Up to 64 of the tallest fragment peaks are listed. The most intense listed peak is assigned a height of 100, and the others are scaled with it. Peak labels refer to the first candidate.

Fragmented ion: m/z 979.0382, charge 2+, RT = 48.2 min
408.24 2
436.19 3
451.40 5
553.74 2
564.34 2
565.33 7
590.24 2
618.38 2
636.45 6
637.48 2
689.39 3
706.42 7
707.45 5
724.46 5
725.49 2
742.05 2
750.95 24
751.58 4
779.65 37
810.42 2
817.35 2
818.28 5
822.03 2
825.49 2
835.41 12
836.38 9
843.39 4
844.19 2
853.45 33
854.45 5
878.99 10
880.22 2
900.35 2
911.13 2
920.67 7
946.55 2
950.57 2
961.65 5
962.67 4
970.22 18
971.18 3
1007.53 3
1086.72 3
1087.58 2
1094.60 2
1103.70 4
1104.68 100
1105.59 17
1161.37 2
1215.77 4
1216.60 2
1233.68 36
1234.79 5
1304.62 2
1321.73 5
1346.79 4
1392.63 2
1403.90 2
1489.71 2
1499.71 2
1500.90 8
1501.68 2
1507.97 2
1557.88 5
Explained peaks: y8 1104.68 | y13++ 779.65 | y9 1233.68 | b9 853.45 | y12++ 750.95 | prec-H2O++ 970.22 | y8 isotope 1105.59 | b9-H2O 835.41 | y15++ 878.99 | y12 1500.90 | y6 920.67 | b8-H2O 706.42 | y2 565.33 | y3 636.45 | y1 451.40 | y13 1557.88 | b9 isotope 854.45 | b14 1321.73 | b8 724.46 | y9 isotope 1234.79 | y9-H2O 1215.77 | y10 1346.79 | y7 1007.53 | y8-H2O 1086.72 | b12 1094.60 | y9-H2O isotope 1216.60 | b16-NH3 1489.71 | b15 1392.63 | b10 950.57 | b8 isotope 725.49 | y3 isotope 637.48
Suggested sequence: VTAQGPGLEPSGNIANK(tmtpro) (99%)
PTMs: a TMTpro tag on K17; Elemental formula: C78[13C]7H142N22[15N]2O28; Monoisotopic mass: 1956.0601 Da; Mass error: +0.9 ppm; Explained intensity: 81%; Cleavages seen: 12 of 16; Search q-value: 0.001; Source protein: Filamin-A (FLNA, P21333); Protein positions: 384-400; Organism: Homo sapiens; Measured neutral mass: 1956.062 Da

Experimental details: The material is from Homo sapiens. Streptavidin pull-down of biotinylated proteins, on-bead LysC/trypsin digestion, TMTpro 16-plex labelling, high-pH reversed-phase fractionation into 5 fractions; nanoLC C18 on Orbitrap Fusion Lumos, SPS-MS3 reporter quantitation. Protease used: trypsin. Recorded with CID fragmentation (instrument: Orbitrap Fusion Lumos). Fragment m/z values are accurate only to about 0.5.